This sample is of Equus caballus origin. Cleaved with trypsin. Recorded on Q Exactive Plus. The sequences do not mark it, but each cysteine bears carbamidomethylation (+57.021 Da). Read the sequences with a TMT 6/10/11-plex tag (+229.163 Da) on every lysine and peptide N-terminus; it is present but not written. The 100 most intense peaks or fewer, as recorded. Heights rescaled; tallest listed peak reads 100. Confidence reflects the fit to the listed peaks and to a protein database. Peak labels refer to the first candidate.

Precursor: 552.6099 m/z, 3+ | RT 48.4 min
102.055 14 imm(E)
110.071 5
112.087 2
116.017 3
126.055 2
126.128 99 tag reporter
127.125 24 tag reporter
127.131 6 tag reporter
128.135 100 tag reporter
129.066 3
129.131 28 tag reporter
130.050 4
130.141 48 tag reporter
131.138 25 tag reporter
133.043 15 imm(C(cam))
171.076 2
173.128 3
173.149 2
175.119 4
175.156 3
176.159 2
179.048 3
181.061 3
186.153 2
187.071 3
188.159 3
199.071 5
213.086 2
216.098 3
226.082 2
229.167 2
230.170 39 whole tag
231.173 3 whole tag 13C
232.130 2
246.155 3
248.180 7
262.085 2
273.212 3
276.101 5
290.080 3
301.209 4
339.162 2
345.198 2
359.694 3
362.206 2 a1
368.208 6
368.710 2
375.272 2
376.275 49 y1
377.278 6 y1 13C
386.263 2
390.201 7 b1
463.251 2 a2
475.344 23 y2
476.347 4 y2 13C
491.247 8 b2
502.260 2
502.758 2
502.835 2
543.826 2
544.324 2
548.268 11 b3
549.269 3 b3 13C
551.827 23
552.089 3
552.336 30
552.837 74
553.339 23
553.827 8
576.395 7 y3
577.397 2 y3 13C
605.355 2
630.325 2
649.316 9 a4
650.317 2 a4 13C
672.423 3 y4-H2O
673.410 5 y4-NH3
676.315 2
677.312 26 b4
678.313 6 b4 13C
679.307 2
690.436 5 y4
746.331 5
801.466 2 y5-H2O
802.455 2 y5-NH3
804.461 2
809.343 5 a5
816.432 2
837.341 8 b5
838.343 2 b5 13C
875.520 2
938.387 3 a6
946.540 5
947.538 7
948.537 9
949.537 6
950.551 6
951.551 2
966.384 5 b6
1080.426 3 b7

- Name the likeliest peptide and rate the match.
  CTGECENTVK (0.99)

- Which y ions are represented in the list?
  y1, y2, y3 and y4.

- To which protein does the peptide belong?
  Submaxillary mucin-like protein (F6V6S5), residues 405 to 414.

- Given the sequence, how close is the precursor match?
  Referenced to the computed m/z of 552.6093, the error is +1.1 ppm.